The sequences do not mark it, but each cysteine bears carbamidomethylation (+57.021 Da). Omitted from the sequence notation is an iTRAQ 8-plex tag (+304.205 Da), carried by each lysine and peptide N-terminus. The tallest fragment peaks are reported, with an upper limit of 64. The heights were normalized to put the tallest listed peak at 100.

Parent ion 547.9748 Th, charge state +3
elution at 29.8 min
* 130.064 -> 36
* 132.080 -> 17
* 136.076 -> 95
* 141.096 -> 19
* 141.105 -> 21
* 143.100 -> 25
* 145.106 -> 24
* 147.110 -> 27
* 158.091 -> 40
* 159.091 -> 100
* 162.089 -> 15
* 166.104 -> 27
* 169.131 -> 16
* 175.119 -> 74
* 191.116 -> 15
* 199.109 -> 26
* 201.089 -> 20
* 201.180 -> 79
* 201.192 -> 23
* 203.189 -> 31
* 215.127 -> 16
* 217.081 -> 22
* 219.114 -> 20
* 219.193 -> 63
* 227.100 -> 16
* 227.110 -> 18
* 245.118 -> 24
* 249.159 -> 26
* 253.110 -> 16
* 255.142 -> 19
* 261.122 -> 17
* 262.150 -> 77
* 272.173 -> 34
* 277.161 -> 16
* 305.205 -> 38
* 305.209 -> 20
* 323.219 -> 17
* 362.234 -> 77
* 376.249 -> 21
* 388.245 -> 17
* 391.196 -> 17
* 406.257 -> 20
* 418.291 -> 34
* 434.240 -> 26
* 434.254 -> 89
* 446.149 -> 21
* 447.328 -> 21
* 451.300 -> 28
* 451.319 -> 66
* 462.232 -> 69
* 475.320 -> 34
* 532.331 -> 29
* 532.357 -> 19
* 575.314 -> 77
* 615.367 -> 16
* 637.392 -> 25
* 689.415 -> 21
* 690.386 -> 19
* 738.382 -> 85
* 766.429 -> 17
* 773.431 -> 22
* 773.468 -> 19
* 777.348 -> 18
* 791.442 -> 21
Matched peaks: {"y1": 175.119, "y2": 262.150, "y3": 391.196, "y4": 462.232, "y5": 575.314, "y6": 738.382, "b1": 362.234, "b2": 475.320, "b3": 532.331, "b6": 791.442, "y1-NH3": 158.091, "b4-H2O": 615.367, "b6-H2O": 773.431, "a2": 447.328, "Y immonium": 136.076}
Top hit: GLGTGTLYIAESR
ID confidence: 0.99
Modified residues: only the fixed ones; Chemical formula: C65[13C]7H120N19[15N]O23; Calculated mass: 1640.9040 Da; Precursor error: -0.9 ppm; Cleavages seen: 10 of 12; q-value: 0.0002; Organism: Felis catus; Observed mass: 1640.903 Da; Stretches of unproven order: T4-T6

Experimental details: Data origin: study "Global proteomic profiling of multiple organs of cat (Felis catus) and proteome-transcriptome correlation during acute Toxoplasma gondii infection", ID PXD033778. This sample is of Felis catus origin. The protease here was trypsin. Acquired on TripleTOF 5600.